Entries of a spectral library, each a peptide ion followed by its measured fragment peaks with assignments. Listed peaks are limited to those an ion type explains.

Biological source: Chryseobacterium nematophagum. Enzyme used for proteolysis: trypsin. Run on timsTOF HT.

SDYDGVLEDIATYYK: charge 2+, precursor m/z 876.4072
[279.098 3] <internal DY>|[310.176 4] <y2>
[336.121 4] <internal YDG>|[366.131 6] <b3>
[435.191 4] <internal YDGV>|[451.149 2] <internal DYDG>
[473.240 8] <y3>|[481.158 14] <b4>
[510.182 2] <a5>|[520.172 8] <b5-H2O>
[538.181 14] <b5>|[574.290 16] <y4>
[609.253 32] <a6>|[619.236 10] <b6-H2O>
[637.248 39] <b6>|[645.324 19] <y5>
[722.335 2] <a7>|[732.325 5] <b7-H2O>
[750.334 10] <b7>|[758.408 12] <y6>
[766.364 2] <y13-H2O^2>|[861.366 3] <b8-H2O>
[867.400 3] <p-H2O^2>|[873.439 26] <y7>
[879.375 4] <b8>|[984.469 3] <y8-H2O>
[994.401 4] <b9>|[1002.480 42] <y8>
[1107.480 2] <b10>|[1115.562 100] <y9>
[1178.523 2] <b11>|[1214.630 3] <y10>
[1271.655 7] <y11>|[1279.574 2] <b12>
[1386.681 3] <y12>|[1549.753 8] <y13>
[1751.806 10] <p>
Estimated confidence: 0.99

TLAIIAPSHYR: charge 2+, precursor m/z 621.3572
[187.145 4] <a2>|[286.178 12] <b3>
[330.164 3] <y5^2>|[365.681 2] <y6^2>
[371.265 5] <a4>|[399.264 9] <b4>
[458.210 3] <y3-NH3>|[475.243 3] <y3>
[514.292 3] <y9^2>|[641.312 3] <y5-H2O>
[642.305 6] <y5-NH3>|[659.323 63] <y5>
[712.353 3] <y6-H2O>|[713.330 5] <y6-NH3>
[730.366 49] <y6>|[843.447 100] <y7>
[956.533 33] <y8>|[1010.548 2] <y9-NH3>
[1027.567 36] <y9>
Estimated confidence: 0.99